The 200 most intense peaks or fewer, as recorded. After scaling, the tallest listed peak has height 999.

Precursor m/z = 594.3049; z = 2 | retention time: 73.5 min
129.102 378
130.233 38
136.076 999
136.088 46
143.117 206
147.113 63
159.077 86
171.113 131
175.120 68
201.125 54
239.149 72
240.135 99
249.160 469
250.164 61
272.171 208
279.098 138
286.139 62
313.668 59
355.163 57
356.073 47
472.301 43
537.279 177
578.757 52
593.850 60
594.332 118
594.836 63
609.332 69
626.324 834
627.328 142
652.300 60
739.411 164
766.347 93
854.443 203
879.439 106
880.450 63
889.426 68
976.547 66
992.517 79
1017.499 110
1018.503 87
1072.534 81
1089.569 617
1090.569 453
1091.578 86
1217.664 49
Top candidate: GLYDLPQEPR (prob. 0.99)
Modifications: none | Molecular formula: C53H82N14O17 | Calculated mass: 1186.5982 Da | Mass error: -2.5 ppm | Explained intensity: 47% | Backbone bonds with an ion: 6 of 9 | From protein: Docking protein 1 (Dok1, P97465) | Position in protein: 374-383 | Residues whose order the peaks leave open: G1-L2, P6-E8
Labelled peaks:
mz,ion
136.08,immonium Y
626.32,y_5
272.17,y_2
143.12,a_2
854.44,y_7
739.41,y_6
627.33,y_5 isotope
279.10,internal YD
171.11,b_2
1017.50,y_8
1018.50,y_8 isotope
175.12,y_1
313.67,y_5^2+
355.16,internal PQE

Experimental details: Organism: Mus musculus. The digestion used trypsin. Instrument: Orbitrap Exploris 480; fragmentation: HCD.